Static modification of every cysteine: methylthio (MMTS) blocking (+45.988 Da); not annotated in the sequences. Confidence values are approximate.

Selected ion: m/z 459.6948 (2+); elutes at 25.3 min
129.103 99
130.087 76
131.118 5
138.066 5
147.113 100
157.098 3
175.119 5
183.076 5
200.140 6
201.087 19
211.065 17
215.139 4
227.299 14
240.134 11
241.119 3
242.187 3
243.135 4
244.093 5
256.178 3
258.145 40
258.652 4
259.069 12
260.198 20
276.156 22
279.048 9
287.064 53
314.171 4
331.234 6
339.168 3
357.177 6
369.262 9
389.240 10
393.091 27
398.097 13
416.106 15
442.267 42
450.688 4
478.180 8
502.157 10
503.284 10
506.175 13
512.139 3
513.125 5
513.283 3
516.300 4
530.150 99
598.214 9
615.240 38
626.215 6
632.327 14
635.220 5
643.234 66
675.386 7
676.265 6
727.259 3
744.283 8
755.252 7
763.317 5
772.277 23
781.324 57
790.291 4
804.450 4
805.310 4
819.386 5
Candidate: HCENLEK
ID confidence: 0.99
Monoisotopic mass: 917.3735 Da
Backbone bonds with an ion: 6 of 6
Observed mass: 917.375 Da
Stretches of unproven order: none
Annotated peaks:
y1 147.113
y2 276.156
y3 389.240
y4 503.284
y5 632.327
y6 781.324
b2 287.064
b3 416.106
b4 530.150
b5 643.234
b6 772.277
y1-H2O 129.103
y1-NH3 130.087
y2-H2O 258.145
y6-H2O 763.317
b3-H2O 398.097
b4-H2O 512.139
b4-NH3 513.125
b6-NH3 755.252
a2 259.069
a4 502.157
a5 615.240
a6 744.283
parent-H2O++ 450.688
int LE-CO 215.139
int LE 243.135
int EN 244.093
int CE 279.048
int ENL-H2O 339.168
int ENL 357.177
int CEN 393.091
int CENL 506.175

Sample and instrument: The sample was sourced from Arabidopsis thaliana. Cleaved with trypsin. The measurements used Orbitrap Exploris 480 as the mass spectrometer and HCD for fragmentation.